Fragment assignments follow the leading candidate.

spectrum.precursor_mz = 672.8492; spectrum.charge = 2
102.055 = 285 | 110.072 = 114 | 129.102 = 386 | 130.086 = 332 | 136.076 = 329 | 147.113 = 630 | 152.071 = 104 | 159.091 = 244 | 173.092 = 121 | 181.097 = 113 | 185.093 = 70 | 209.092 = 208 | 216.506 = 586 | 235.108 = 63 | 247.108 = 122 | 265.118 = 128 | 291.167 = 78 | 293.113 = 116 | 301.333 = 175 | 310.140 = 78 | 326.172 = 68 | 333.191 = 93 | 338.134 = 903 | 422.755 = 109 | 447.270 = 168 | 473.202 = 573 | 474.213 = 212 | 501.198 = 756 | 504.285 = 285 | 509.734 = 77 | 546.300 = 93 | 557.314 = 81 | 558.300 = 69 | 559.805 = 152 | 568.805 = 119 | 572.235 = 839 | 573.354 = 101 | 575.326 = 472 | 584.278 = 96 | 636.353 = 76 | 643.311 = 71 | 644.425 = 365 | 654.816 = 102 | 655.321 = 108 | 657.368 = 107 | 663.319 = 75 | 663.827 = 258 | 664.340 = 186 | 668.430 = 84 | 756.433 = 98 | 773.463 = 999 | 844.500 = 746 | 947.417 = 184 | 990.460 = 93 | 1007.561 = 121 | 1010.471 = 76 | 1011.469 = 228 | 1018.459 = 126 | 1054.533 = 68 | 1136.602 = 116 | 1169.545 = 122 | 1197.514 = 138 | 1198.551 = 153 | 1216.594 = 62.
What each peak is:
E immonium: 102.055
y1-H2O: 129.102
y1-NH3: 130.086
Y immonium: 136.076
y1: 147.113
a2: 181.097
b2: 209.092
internal YA: 235.108
internal EY-CO: 265.118
y3: 291.167
internal EY: 293.113
a3: 310.140
b3: 338.134
y8++: 422.755
y4: 447.270
a4: 473.202
b4: 501.198
y9++: 504.285
y5-H2O: 557.314
y5-NH3: 558.300
y10-H2O++: 559.805
y10++: 568.805
b5: 572.235
y5: 575.326
y6-NH3: 657.368
prec-NH3++: 664.340
y7-NH3: 756.433
y7: 773.463
y8: 844.500
y9: 1007.561
b9: 1054.533
y10: 1136.602
Rank 1: [-17.0265]-QPEYAVVQRGSK (confident, 99%)
Chemical formula: C59H93N17O19
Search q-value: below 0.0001

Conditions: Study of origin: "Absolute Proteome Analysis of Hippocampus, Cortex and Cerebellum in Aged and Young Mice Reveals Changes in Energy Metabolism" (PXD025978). Sample species: Mus musculus. Recorded for this sample: strain: C57BL/10J; extract: SDS lysate, MED FASP LysC and trypsin digest. Protease: trypsin. Precursors were fragmented using HCD; instrument: Q Exactive HF.